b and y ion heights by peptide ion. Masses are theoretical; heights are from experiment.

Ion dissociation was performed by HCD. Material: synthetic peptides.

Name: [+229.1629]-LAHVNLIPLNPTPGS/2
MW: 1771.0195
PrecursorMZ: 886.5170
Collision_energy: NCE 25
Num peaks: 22
260.124 78 y3
343.254 1 b1
361.172 3 y4
414.291 1 b2
458.225 37 y5
495.819 22 b7^2+
544.345 4 b8^2+
551.350 3 b3
572.267 10 y6
600.887 8 b9^2+
650.419 6 b4
657.908 36 b10^2+
706.435 7 b11^2+
756.959 42 b12^2+
782.404 46 y8
833.996 3 b14^2+
877.546 20 b6
895.488 2 y9
990.630 100 b7
1200.767 8 b9
1314.810 20 b10
1512.910 6 b12

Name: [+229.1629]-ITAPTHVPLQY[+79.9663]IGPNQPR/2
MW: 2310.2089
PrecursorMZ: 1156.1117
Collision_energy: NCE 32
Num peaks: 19
175.119 16 y1
272.172 21 y2
343.254 44 b1
400.230 7 y3
444.302 43 b2
515.339 85 b3
611.326 13 y5
668.347 22 y6
713.440 18 b5
850.498 66 b6
898.946 13 y15^2+
949.567 94 b7
984.988 10 y17^2+
1024.461 10 y8
1362.657 100 y11
1461.725 13 y12
1598.784 8 y13
1796.884 22 y15
1968.969 10 y17

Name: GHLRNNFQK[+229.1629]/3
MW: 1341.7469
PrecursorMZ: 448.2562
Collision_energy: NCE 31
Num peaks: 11
195.088 47 b2
232.640 5 b4^2+
346.683 17 b6^2+
376.276 65 y1
420.217 12 b7^2+
504.334 39 y2
518.298 19 y6^2+
574.841 100 y7^2+
578.316 5 b5
692.359 19 b6
839.427 8 b7

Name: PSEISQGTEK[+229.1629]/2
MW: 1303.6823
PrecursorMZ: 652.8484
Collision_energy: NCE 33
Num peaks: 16
185.092 17 b2
314.135 82 b3
376.276 29 y1
396.227 3 y5^2+
427.219 36 b4
439.743 4 y6^2+
505.318 18 y2
514.251 12 b5
606.366 19 y3
642.309 8 b6
663.387 92 y4
791.446 31 y5
878.478 100 y6
991.562 22 y7
1120.605 9 y8
1207.637 4 y9

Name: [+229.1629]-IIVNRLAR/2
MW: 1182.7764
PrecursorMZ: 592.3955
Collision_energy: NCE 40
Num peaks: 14
175.119 100 y1
246.156 9 y2
343.254 52 b1
359.240 15 y3
413.279 32 b5^2+
456.338 47 b2
469.821 7 b6^2+
515.341 8 y4
555.407 31 b3
629.384 5 y5
669.450 18 b4
728.453 7 y6
841.537 16 y7
938.635 11 b6

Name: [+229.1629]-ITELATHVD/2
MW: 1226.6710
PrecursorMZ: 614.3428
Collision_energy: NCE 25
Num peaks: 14
233.113 3 y2
343.254 2 b1
370.172 13 y3
471.220 5 y4
498.290 100 b7^2+
542.257 2 y5
547.824 96 b8^2+
573.345 3 b3
655.341 2 y6
686.429 3 b4
757.466 9 b5
858.513 24 b6
885.431 1 y8
995.572 2 b7

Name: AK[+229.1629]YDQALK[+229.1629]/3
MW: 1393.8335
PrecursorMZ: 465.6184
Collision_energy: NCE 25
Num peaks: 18
245.184 6 y2^2+
280.702 1 y3^2+
344.731 3 y4^2+
354.200 17 b4^2+
376.276 90 y1
402.245 2 y5^2+
418.229 17 b5^2+
429.302 56 b2
453.748 20 b6^2+
489.360 100 y2
510.290 2 b7^2+
560.397 65 y3
592.366 24 b3
688.456 14 y4
707.393 25 b4
803.482 3 y5
835.451 3 b5
906.488 6 b6

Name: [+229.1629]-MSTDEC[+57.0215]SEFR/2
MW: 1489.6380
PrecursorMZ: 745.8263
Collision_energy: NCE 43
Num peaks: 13
175.119 100 y1
322.187 64 y2
361.211 39 b1
448.243 25 b2
451.230 4 y3
538.262 6 y4
549.290 15 b3
664.317 97 b4
698.293 9 y5
793.360 22 b5
827.335 15 y6
942.362 3 y7
953.391 4 b6

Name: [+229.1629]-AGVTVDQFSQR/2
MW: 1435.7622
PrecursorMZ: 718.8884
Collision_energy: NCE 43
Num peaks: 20
175.119 87 y1
301.207 45 b1
303.178 15 y2
333.172 4 y5^2+
358.229 65 b2
390.210 15 y3
457.297 65 b3
537.278 14 y4
558.345 70 b4
657.413 23 b5
665.337 100 y5
772.440 71 b6
780.363 7 y6
879.432 5 y7
900.499 21 b7
980.480 8 y8
1047.567 3 b8
1079.548 2 y9
1136.569 7 y10
1262.658 5 b10

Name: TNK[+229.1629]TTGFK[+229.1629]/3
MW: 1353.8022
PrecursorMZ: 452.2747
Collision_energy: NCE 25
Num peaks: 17
216.098 14 b2
262.176 2 y2^2+
287.182 30 b3^2+
337.705 10 b4^2+
341.210 3 y4^2+
376.276 35 y1
388.229 5 b5^2+
391.734 2 y5^2+
416.740 2 b6^2+
523.344 23 y2
570.363 20 y6^2+
573.356 18 b3
580.366 100 y3
627.385 5 y7^2+
674.403 4 b4
681.413 35 y4
782.461 10 y5